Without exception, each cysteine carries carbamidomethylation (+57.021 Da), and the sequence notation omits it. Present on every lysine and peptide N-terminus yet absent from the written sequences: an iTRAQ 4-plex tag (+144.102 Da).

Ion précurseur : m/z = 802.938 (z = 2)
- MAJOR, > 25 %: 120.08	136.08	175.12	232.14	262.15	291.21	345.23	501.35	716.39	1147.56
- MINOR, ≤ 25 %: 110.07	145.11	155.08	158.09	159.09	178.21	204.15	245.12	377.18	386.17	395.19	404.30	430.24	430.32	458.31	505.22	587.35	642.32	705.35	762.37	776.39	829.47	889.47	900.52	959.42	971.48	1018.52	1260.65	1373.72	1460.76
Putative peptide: SLLEELASQLDSR (0.99)
Modifications: only the fixed ones
Molecular formula: C65[13C]3H117N18[15N]O25
Monoisotopic mass: 1603.8539 Da
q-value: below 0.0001
Protein: Golgin subfamily A member 4 (Golga4, Q91VW5)
Protein positions: 1223-1235
Species: Mus musculus
Peak annotations: 175.12 is y1+, 262.15 is y2+, 377.18 is y3+, 705.35 is y6+, 776.39 is y7+, 889.47 is y8+, 1018.52 is y9+, 1147.56 is y10+, 1260.65 is y11+, 1373.72 is y12+, 232.14 is b1+, 345.23 is b2+, 458.31 is b3+, 587.35 is b4+, 716.39 is b5+, 829.47 is b6+, 900.52 is b7+, 158.09 is y1-NH3+, 245.12 is y2-NH3+, 204.15 is a1+, 430.32 is a3+, 145.11 is whole tag

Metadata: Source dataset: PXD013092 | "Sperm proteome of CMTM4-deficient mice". Sample organism: Mus musculus. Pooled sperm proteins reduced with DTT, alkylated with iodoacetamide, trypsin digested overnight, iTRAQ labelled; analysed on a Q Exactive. Experimental condition: material: sperm; itraq mix: Cmtm4 knockout and wild type. Protease used: trypsin. These spectra were measured on Q Exactive.